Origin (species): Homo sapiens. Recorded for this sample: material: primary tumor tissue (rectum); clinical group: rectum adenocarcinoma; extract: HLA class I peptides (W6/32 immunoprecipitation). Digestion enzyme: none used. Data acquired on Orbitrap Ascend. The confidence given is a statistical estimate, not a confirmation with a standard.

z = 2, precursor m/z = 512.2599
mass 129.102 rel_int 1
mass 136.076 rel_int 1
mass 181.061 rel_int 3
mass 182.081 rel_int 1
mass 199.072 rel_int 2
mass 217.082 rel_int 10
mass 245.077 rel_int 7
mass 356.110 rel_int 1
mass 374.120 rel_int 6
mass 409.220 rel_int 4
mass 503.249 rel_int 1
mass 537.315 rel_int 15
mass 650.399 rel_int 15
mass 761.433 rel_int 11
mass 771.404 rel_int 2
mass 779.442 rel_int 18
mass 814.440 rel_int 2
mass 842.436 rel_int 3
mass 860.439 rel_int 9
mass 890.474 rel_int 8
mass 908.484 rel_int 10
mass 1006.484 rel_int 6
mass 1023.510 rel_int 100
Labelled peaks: imm. Y = 136.076, y1 = 182.081, a2 = 217.082, b2 = 245.077, b3-18 = 356.110, b3 = 374.120, y3 = 409.220, prec-18^2 = 503.249, y4 = 537.315, y5 = 650.399, y6-18 = 761.433, b6 = 771.404, y6 = 779.442, a7 = 814.440, b7 = 842.436, y7-18 = 890.474, y7 = 908.484, prec = 1023.510
Peptide candidates: {"DEEIKRAY": "high"}
Modifications: none | Precursor mass error: +1.9 ppm | Bond coverage: 7 of 7 | Organism: Homo sapiens | Order not fixed by the main ion series: none